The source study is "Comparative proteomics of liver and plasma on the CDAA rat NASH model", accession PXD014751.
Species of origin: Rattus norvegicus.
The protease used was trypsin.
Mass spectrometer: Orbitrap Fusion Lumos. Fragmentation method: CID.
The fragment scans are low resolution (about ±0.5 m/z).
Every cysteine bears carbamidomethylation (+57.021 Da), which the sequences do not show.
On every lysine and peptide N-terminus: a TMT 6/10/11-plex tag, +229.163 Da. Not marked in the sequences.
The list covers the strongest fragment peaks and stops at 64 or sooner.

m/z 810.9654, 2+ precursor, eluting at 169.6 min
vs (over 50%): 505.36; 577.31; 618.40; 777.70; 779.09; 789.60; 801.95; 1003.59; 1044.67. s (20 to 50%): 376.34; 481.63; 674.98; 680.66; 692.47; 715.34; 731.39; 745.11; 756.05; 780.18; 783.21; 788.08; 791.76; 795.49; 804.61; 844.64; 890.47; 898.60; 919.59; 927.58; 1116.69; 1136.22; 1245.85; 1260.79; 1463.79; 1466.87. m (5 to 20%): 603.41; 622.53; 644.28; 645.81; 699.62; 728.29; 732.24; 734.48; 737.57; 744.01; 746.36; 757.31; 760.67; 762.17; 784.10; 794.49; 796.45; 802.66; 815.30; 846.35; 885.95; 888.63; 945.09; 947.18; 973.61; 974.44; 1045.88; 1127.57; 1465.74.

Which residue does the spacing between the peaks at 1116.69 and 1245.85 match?
The spacing of 129.16 matches glutamate (E), whose residue mass is 129.04.

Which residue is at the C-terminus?
Lysine (K).

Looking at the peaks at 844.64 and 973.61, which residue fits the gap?
The residue matching the gap of 128.97 is glutamate (E), residue mass 129.04.

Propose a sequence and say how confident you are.
MTDAELIIEK
Probability correct: 99%

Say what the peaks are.
y1 = 376.34 | y2 = 505.36 | b3 = 577.31 | y3 = 618.40 | y4 = 731.39 | y4 isotope = 732.24 | p-H2O++ = 801.95 | y5 = 844.64 | b6 = 890.47 | y6 = 973.61 | b7 = 1003.59 | y7 = 1044.67 | b8 = 1116.69 | b9 = 1245.85 | y9 = 1260.79

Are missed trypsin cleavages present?
It has none.

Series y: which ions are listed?
y1, y2, y3, y4, y5, y6, y7 and y9.